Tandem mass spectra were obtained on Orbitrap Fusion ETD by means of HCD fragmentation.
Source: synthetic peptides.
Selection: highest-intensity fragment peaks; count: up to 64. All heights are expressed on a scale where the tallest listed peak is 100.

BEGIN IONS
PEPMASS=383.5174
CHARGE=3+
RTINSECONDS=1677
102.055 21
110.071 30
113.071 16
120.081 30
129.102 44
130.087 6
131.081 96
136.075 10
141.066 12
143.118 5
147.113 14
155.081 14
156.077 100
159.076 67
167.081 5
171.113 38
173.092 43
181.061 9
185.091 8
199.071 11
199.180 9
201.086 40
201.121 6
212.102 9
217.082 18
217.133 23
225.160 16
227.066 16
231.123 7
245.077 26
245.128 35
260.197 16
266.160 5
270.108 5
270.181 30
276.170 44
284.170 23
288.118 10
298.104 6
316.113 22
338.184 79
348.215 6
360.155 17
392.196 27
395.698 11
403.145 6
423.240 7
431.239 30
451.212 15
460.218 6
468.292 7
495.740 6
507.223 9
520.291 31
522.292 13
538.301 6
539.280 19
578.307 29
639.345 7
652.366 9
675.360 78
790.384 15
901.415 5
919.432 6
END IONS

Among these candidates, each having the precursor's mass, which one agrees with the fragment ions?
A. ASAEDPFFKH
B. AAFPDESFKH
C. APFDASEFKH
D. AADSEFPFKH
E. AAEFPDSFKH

Selected: A, ASAEDPFFKH. Ion types: b and y; matched: 12 for A, 3 for B, 3 for C, 5 for D and 3 for E.

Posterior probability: 99%
Peaks accounted for: 102.055 imm(E), 110.071 imm(H), 120.081 imm(F), 131.081 a2, 141.066 b2-H2O, 156.077 y1, 159.076 b2, 173.092 internal AE-CO, 201.086 internal AE, 212.102 b3-H2O, 217.082 internal ED-CO, 217.133 internal PF-CO, 227.066 internal ED-H2O, 245.077 internal ED, 245.128 internal PF, 266.160 y2-H2O, 270.108 internal SAE-H2O, 276.170 internal FK, 284.170 y2, 288.118 internal SAE, 298.104 internal AED-H2O, 316.113 internal AED, 338.184 y5(2+), 360.155 internal DPF, 392.196 internal PFF, 395.698 y6(2+), 403.145 internal SAED, 423.240 internal FFK, 431.239 y3, 451.212 y7-H2O(2+), 460.218 y7(2+), 495.740 y8(2+), 507.223 internal DPFF, 520.291 internal PFFK, 578.307 y4, 675.360 y5, 790.384 y6, 901.415 y7-H2O, 919.432 y7